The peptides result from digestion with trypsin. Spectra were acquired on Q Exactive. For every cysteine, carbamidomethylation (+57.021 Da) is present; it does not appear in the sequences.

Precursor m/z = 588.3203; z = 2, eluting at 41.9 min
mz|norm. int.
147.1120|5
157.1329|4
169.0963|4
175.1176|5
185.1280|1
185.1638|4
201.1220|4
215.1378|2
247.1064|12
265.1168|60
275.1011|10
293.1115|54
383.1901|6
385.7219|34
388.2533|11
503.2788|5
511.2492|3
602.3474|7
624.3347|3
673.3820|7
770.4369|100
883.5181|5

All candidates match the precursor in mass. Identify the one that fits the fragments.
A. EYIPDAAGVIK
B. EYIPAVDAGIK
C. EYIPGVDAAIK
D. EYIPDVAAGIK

The answer is B, EYIPAVDAGIK. Ion types: b and y; matched: 6 for A, 9 for B, 6 for C and 7 for D.

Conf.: confident
Identified fragments: 770.4369 (y8), 265.1168 (a2), 293.1115 (b2), 385.7219 (y8^2), 388.2533 (y4), 275.1011 (b2-H2O), 673.3820 (y7), 602.3474 (y6), 383.1901 (PAVD internal), 147.1120 (y1), 883.5181 (y9), 503.2788 (y5), 169.0963 (PA internal), 511.2492 (PAVDAG internal)